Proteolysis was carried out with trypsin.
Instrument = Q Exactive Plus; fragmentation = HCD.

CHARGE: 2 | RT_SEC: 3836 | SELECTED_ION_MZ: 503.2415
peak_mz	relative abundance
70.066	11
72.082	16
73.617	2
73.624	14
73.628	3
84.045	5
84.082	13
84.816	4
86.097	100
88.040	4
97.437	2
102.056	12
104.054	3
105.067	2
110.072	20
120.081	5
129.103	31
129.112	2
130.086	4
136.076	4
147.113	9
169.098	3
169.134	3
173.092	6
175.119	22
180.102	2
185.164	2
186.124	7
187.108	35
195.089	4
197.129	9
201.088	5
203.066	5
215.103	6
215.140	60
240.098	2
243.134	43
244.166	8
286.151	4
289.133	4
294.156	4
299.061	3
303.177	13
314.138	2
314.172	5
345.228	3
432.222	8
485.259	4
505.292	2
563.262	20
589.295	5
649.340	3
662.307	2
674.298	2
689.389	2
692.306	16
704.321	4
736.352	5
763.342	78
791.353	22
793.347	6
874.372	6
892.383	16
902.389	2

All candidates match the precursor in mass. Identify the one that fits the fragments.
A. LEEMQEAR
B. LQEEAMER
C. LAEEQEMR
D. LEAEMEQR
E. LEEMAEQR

D
Matched b and y fragment ions: 4 for A, 2 for B, 5 for C, 9 for D and 6 for E.

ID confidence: 99%
Peaks accounted for: 86.097 imm. L/I | 763.342 y6 | 215.140 a2 | 243.134 b2 | 175.119 y1 | 563.262 y4 | 892.383 y7 | 692.306 y5 | 303.177 y2 | 102.056 imm. E | 432.222 y3 | 874.372 y7-18 | 173.092 int EA-28 | 84.045 imm. E-18 | 201.088 int EA | 314.172 b3 | 286.151 y2-17 | 104.054 imm. M | 674.298 y5-18 | 129.112 imm. R